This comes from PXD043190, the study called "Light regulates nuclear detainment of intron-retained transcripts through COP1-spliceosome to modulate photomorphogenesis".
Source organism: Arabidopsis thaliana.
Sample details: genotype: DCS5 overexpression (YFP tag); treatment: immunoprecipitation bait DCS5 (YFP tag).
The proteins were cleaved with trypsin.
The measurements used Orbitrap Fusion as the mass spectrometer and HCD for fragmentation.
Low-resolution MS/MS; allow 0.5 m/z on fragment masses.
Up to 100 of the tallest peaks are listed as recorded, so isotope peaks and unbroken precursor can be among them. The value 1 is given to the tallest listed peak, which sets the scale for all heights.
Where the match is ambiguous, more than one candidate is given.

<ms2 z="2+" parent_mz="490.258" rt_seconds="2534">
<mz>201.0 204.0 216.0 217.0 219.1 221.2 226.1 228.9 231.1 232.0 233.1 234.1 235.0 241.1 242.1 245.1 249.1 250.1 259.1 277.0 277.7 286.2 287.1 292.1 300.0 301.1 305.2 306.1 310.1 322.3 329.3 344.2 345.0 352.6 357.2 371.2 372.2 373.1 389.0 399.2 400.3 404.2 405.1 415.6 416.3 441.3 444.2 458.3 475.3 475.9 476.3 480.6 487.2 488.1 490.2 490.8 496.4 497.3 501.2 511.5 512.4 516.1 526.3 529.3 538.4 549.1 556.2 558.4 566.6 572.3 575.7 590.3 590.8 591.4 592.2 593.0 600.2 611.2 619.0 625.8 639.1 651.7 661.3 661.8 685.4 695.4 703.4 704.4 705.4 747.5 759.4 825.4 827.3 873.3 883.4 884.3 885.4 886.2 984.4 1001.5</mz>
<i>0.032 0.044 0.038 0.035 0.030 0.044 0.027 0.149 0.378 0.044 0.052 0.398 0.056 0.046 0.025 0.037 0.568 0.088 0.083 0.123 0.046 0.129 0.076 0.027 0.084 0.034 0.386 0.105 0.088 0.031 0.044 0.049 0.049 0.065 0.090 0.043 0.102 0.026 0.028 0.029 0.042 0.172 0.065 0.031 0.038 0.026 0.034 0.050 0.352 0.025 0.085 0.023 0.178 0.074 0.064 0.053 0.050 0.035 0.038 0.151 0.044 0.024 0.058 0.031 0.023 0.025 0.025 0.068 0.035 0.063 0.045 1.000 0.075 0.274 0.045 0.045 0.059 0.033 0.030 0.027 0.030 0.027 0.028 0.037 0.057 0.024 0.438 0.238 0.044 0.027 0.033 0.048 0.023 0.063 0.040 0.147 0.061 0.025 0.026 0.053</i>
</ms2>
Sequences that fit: {"EFIDAVASK": "high, 99%"}
Mods: none
Theoretical neutral mass: 978.5022 Da
Intensity explained: 49%
Backbone bonds with an ion: 6 of 8
Precursor neutral mass: 978.501 Da
Stretches of unproven order: E1-F2, S8-K9
Fragment annotation:
y2	234.1
a2	249.1
b2-H2O	259.1
b2	277.0
y3	305.2
b3-H2O	372.2
b3-H2O 13C	373.1
y4	404.2
y4 13C	405.1
y5-NH3	458.3
y5	475.3
b4-H2O	487.2
b4-H2O 13C	488.1
y6-H2O	572.3
y6	590.3
y7-H2O	685.4
y7	703.4
y7 13C	704.4